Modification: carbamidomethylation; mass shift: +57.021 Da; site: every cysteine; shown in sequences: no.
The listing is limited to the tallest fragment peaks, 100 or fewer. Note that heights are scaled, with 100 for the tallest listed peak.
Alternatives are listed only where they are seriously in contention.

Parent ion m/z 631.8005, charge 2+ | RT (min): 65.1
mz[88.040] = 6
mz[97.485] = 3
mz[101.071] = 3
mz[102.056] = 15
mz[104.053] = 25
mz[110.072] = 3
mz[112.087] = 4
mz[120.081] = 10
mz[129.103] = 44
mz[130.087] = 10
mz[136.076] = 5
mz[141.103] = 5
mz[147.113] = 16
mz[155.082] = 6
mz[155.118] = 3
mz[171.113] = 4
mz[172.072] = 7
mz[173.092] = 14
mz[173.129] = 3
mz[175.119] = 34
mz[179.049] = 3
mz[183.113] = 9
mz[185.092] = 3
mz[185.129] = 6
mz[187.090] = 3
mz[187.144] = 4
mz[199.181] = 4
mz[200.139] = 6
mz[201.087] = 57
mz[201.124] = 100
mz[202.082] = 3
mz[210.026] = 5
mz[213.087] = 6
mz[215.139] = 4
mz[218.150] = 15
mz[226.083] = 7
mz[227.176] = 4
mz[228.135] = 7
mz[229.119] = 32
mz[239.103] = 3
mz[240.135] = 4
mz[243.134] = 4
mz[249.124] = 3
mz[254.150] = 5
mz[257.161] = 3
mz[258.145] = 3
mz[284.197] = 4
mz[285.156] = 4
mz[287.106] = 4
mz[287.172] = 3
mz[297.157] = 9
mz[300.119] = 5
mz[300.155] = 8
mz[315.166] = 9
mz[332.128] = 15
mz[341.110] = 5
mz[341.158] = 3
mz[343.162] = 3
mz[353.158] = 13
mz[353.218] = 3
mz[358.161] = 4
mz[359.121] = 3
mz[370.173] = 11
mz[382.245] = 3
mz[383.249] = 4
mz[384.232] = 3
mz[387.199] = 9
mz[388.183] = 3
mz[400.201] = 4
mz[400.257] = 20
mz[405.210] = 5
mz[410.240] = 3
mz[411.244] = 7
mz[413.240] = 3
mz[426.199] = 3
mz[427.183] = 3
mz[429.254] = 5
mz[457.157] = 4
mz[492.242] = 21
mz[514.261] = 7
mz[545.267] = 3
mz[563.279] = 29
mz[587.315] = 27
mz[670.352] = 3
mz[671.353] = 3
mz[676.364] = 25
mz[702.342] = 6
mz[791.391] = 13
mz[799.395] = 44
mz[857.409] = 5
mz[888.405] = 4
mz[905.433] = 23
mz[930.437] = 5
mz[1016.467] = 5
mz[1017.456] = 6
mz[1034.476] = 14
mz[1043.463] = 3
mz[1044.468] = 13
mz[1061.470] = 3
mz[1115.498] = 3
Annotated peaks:
mz,ion
175.119,y1
405.210,y3
492.242,y4
563.279,y5
676.364,y6
791.391,y7
905.433,y8
1034.476,y9
229.119,b2
358.161,b3
387.199,y3-H2O
388.183,y3-NH3
545.267,y5-H2O
888.405,y8-NH3
1016.467,y9-H2O
1017.456,y9-NH3
88.040,a1
201.124,a2
300.155,DLA internal
341.110,END-H2O internal
343.162,NDL internal
359.121,END internal
102.056,immonium E
112.087,immonium R-NH3
Top candidate: DLENDLASTER
How sure: 99%
Modified residues: none
Error: +6.2 ppm
Intensity explained: 38%
Stretches of unproven order: D1-L2, T9-E10

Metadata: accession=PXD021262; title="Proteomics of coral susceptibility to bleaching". The sample: organism: Montipora capitata; material: coral tissue and skeletal matrix. The proteins were cleaved with trypsin. Acquisition: HCD on Q Exactive.